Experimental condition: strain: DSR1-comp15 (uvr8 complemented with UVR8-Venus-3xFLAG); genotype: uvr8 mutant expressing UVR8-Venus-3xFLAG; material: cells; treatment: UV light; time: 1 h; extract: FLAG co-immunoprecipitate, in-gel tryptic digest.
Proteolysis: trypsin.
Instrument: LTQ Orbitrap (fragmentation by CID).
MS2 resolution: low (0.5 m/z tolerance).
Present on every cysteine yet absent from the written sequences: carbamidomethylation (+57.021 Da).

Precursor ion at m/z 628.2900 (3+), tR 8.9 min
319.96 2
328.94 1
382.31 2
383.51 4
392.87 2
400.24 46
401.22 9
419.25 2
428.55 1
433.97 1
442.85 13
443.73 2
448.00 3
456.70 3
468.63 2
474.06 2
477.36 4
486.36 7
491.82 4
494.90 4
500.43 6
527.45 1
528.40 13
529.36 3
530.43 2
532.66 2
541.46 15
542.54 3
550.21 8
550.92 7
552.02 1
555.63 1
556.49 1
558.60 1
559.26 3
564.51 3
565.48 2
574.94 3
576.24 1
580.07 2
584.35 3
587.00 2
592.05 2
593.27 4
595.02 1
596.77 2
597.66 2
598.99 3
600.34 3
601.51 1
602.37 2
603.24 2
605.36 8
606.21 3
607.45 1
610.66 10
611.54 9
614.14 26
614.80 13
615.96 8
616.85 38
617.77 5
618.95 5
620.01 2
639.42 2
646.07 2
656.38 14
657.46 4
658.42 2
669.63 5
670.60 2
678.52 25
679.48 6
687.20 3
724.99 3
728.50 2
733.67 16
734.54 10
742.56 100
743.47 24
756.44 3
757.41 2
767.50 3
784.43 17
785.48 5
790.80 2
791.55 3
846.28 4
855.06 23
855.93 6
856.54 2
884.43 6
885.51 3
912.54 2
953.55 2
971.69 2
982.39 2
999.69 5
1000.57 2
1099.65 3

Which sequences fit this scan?
SGHHSSYQSQQQQPQR
How sure: 99%
Next best: none close

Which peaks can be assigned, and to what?
400.24 = y3 | 442.85 = b8²⁺ | 486.36 = b9²⁺ | 500.43 = y8²⁺ | 528.40 = y4 | 529.36 = y4+i | 541.46 = b10-H2O²⁺ | 593.27 = b6 | 614.14 = b11²⁺ | 656.38 = y5 | 657.46 = y5+i | 678.52 = b12²⁺ | 733.67 = b13-H2O²⁺ or b13-NH3²⁺ | 742.56 = b13²⁺ | 756.44 = b7 | 757.41 = b7+i | 784.43 = y6 | 785.48 = y6+i | 855.06 = b15²⁺ | 884.43 = b8 | 885.51 = b8+i | 912.54 = y7

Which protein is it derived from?
COP1 (CHLRE_02g085050v5, A0A141CN33), residues 190 to 205.

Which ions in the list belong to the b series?
b6, b7, b8, b9, b11, b12, b13 and b15.